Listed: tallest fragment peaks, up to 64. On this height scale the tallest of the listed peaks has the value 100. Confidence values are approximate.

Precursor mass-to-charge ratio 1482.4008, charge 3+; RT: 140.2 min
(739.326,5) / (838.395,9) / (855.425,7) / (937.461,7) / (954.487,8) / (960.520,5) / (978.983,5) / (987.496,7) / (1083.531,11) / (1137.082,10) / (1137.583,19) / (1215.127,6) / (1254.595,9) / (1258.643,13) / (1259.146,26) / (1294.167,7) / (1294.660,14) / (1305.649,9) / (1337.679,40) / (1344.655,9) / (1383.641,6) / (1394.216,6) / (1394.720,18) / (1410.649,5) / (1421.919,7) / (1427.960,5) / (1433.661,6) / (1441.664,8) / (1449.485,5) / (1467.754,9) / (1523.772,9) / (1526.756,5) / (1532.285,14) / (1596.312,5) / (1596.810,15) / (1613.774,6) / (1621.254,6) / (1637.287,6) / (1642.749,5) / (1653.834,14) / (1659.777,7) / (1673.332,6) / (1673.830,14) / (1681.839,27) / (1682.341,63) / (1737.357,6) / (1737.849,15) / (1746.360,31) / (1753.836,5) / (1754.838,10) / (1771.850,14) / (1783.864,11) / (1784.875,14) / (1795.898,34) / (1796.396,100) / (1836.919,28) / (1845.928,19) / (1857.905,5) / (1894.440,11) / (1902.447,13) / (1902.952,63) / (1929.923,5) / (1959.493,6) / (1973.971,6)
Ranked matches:
- LGEDNINVVEGNEQFISASKS(+27.99)IVHPSYNSNTLNNDIMLIK [15%]
- LGEDNINVVEGNEQFISAS(+27.99)KSIVHPSYNSNTLNNDIMLIK [10%]
- LGEDNINVVEGNEQFISASK(+27.99)SIVHPSYNSNTLNNDIMLIK [10%]
- something unlisted [65%]
These differ only in where the modification sits.
Measured neutral mass: 4444.181 Da
Peak annotations, assuming the first: 1796.396 y32^2 iso1; 1682.341 y30^2 iso1; 1337.679 y24^2; 1795.898 y32^2; 1746.360 y31^2; 1836.919 y16; 1681.839 y30^2; 1259.146 y22^2 iso1; 1394.720 y25^2 iso1; 1737.849 y31-NH3^2; 1596.810 y28^2 iso1; 1294.660 y23^2 iso1; 1771.850 b16; 1673.830 y30-NH3^2 iso1; 1902.447 y34^2; 1258.643 y22^2; 1083.531 b10; 1754.838 b16-NH3; 1467.754 y26^2; 1254.595 b12; 838.395 b8-NH3; 954.487 b9; 1294.167 y23^2; 937.461 b9-NH3; 855.425 b8; 987.496 y17^2; 1394.216 y25^2; 1973.971 y17; 1215.127 y21^2; 1673.332 y30-NH3^2; 1737.357 y31-H2O^2; 1383.641 b13; 978.983 y17-NH3^2; 1753.836 b16-H2O; 739.326 b7-NH3; 960.520 y8; 1596.312 y28^2; 1929.923 b18

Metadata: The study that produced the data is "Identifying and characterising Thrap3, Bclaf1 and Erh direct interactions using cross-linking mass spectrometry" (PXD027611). Taxonomy: Mus musculus. The sample: strain: mouse embryonic stem cells; material: nuclear extract; treatment: DSSO cross-linking; extract: anti-ARID1A immunoprecipitation, high-pH reversed-phase fractionated. The proteins underwent trypsin digestion. The mass spectrometer used was Orbitrap Fusion Lumos, with CID as the fragmentation method.